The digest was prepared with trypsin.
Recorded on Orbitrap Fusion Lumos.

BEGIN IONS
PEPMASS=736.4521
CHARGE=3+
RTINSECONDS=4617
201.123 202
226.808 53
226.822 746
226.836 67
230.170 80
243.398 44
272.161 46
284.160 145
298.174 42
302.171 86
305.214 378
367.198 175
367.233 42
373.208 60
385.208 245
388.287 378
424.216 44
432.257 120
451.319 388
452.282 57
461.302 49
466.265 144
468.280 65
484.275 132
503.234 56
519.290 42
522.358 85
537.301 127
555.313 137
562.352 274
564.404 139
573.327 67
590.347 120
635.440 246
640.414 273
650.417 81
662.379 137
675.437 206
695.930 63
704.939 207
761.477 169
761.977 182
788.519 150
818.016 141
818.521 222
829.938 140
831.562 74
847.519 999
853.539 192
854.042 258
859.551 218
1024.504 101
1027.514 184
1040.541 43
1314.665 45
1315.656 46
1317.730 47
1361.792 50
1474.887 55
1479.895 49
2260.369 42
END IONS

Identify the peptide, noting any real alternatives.
#1 SLTTVALLEK(tmtpro)PDALK(tmtpro) - 99%

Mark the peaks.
{"847.519": "y5", "451.319": "y1", "305.214": "whole tag", "562.352": "internal EK(tmtpro)", "640.414": "y6++", "854.042": "y10++ iso1", "635.440": "y3", "385.208": "b4-H2O", "818.521": "y9++ iso1", "704.939": "y7++", "675.437": "internal LEK(tmtpro)", "201.123": "b2", "853.539": "y10++", "761.977": "y8++ iso1", "761.477": "y8++", "788.519": "internal LLEK(tmtpro)", "284.160": "b3-H2O", "818.016": "y9++", "564.404": "y2", "555.313": "b6-H2O", "484.275": "b5-H2O", "302.171": "b3", "573.327": "b6", "695.930": "y7-H2O++", "373.208": "internal TTVA", "272.161": "internal TVA"}